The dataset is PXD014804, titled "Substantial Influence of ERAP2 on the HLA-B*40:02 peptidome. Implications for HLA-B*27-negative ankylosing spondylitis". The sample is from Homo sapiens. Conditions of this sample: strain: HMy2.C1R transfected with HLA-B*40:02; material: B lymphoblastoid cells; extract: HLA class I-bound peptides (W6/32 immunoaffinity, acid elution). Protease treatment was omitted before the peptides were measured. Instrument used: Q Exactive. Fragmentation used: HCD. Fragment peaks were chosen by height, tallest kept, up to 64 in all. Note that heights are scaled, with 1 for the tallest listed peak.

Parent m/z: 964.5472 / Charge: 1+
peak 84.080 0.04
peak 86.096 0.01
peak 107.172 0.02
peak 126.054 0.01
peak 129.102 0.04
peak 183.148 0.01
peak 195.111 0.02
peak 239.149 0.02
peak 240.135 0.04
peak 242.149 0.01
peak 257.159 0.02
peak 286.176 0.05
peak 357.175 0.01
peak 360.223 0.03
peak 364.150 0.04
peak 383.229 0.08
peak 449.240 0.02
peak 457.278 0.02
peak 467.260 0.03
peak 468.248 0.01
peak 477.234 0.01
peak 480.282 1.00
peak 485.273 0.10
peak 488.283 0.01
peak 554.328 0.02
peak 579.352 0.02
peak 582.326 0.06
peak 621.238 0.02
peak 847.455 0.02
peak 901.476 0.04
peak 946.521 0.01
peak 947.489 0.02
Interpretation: KEQVPPPAV - high, 98%
Mods: none; Formula: C44H73N11O13; Calculated mass: 963.5389 Da; Mass error: +1.0 ppm; Cleavages seen: 4 of 8; From protein: Transmembrane protein 214 (TMEM214, Q6NUQ4); Measured neutral mass: 963.540 Da; Order taken from the database: K1-Q3, P7-V9
Matched peaks:
480.282: y5+
485.273: b4+
383.229: y4+
582.326: b5+
286.176: y3+
84.080: immonium K-NH3
467.260: b4-H2O+
457.278: a4+
554.328: a5+
579.352: y6+
468.248: b4-NH3+
357.175: internal-EQV